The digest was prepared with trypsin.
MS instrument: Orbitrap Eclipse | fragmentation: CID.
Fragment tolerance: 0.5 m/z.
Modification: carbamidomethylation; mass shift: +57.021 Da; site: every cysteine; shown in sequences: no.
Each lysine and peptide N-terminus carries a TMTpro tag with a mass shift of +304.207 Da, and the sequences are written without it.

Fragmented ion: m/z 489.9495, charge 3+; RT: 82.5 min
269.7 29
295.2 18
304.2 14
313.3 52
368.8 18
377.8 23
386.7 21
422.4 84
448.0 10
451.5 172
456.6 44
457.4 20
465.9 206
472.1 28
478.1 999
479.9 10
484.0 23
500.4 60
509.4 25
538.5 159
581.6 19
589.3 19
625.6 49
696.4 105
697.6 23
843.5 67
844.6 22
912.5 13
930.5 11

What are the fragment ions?
y1 451.5, y2 538.5, y2(2+) 269.7, y3 625.6, y3(2+) 313.3, y4(2+) 386.7, b3 696.4, b4 843.5, b4(2+) 422.4, b5 930.5, b5(2+) 465.9, b6(2+) 509.4, y4-18(2+) 377.8, b6-18(2+) 500.4, b3 isotope 697.6, b4 isotope 844.6

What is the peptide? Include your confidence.
YLDFSSK [confident]

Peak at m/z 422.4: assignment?
The annotation at m/z 422.4 is b4(2+), which stands for the first 4 residues (YLDF), charge 2+.